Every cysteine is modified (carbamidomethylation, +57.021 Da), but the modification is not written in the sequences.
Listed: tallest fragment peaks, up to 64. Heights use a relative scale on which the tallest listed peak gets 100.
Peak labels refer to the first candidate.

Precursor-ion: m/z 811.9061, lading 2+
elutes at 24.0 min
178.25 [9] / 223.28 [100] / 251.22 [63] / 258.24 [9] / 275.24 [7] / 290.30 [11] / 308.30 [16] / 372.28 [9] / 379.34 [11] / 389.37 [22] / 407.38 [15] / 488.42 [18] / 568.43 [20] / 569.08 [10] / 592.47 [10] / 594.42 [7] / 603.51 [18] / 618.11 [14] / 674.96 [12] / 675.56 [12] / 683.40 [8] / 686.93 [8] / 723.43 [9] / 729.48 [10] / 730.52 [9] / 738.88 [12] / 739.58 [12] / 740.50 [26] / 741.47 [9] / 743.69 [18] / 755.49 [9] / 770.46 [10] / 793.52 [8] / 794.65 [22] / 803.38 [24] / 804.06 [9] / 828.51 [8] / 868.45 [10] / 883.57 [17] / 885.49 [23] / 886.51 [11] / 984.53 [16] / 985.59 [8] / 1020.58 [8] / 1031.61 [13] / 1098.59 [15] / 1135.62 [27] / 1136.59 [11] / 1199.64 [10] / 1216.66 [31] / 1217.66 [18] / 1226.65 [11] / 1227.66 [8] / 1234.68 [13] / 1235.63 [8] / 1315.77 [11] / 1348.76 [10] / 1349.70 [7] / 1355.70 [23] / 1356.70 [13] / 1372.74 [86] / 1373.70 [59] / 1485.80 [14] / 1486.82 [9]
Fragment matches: 275.24 (y2); 488.42 (y4); 603.51 (y5); 740.50 (y6); 868.45 (y7); 1031.61 (y8); 1216.66 (y10); 1315.77 (y11); 1372.74 (y12); 686.93 (y12^2+); 1485.80 (y13); 743.69 (y13^2+); 251.22 (b2); 308.30 (b3); 407.38 (b4); 592.47 (b6); 755.49 (b7); 883.57 (b8); 1020.58 (b9); 1135.62 (b10); 568.43 (b10^2+); 1234.68 (b11); 618.11 (b11^2+); 1348.76 (b12); 674.96 (b12^2+); 258.24 (y2-17); 372.28 (y3-17); 723.43 (y6-17); 1199.64 (y10-17); 290.30 (b3-18); 223.28 (a2); 379.34 (a4); 389.37 (y3 or b4-18); 741.47 (y6 isotope); 1136.59 (b10 isotope); 1235.63 (b11 isotope); 1349.70 (b12 isotope); 1373.70 (y12 isotope); 1486.82 (y13 isotope)
Leading candidate: HIGVGQYQHDVNQK (prob. 99%)
Theoretical neutral mass: 1621.7961 Da | Precursor mass error: +1.0 ppm | Explained intensity: 71% | Cleavages seen: 11 of 13 | Precursor neutral mass: 1621.798 Da | Residues whose order the peaks leave open: G5-Q6, Q13-K14

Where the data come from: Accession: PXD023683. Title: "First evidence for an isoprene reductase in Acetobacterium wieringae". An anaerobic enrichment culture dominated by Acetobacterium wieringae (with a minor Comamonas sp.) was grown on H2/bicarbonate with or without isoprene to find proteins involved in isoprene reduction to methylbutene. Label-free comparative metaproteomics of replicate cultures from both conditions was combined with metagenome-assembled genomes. Sample details: organism: enrichment culture (Acetobacterium wieringae and Comamonas sp.); material: cells; medium: H2/bicarbonate minimal medium; treatment: isoprene; time: 10 days. Enzymatic digestion was performed using trypsin. Acquisition details: instrument Orbitrap Fusion Lumos, fragmentation HCD. Low-resolution MS/MS; allow 0.5 m/z on fragment masses.